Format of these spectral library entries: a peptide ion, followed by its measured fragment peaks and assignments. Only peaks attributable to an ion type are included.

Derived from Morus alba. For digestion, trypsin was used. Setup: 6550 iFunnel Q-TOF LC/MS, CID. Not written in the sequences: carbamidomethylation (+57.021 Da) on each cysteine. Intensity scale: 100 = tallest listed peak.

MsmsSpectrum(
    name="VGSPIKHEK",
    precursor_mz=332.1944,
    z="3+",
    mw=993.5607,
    productMz=[70.064, 72.081, 129.101, 147.111, 157.093, 207.110, 276.159, 326.187, 376.220, 413.211, 419.739, 439.257, 448.252, 654.397],
    intensity=[12, 100, 9, 7, 5, 4, 7, 11, 31, 4, 9, 9, 41, 7],
    assignment=["imm(P)", "imm(V)", "a2", "y1", "b2", "y3^2", "y2", "p-H2O^3", "y6^2", "y3", "y7^2", "y8-H2O^2", "y8^2", "y5"]
)
How sure: 99%